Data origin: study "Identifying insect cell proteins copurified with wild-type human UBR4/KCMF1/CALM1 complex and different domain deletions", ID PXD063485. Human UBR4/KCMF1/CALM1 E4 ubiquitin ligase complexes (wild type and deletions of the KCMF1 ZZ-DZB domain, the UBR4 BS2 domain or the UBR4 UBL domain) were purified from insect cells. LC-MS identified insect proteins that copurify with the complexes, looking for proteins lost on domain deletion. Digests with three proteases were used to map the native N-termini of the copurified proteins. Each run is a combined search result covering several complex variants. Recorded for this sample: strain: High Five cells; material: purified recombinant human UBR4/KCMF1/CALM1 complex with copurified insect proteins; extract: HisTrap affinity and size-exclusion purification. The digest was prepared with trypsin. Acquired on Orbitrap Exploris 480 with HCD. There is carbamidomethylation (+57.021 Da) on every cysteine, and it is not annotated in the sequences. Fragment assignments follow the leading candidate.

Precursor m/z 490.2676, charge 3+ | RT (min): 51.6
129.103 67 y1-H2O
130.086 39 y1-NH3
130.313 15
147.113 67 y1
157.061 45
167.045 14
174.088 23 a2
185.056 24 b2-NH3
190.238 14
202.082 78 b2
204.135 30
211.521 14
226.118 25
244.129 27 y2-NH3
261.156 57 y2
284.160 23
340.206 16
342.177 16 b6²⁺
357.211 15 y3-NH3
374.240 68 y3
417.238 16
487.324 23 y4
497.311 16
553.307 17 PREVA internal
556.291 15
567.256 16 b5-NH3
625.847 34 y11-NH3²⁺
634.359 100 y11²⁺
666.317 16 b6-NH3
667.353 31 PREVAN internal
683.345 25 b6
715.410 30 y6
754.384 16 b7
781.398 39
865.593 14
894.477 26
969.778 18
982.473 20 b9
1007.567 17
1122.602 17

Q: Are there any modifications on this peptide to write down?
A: No modifications to list.

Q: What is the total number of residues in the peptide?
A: The peptide is 13 residues long.

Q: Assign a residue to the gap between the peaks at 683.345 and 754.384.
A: Observed 71.039, residue mass 71.037, matched to alanine (A).

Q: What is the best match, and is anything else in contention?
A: SNPREVANNILNK - almost certain, 99%

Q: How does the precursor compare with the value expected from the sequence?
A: Taking 490.2671 as the calculated m/z, the error equals +1.1 ppm.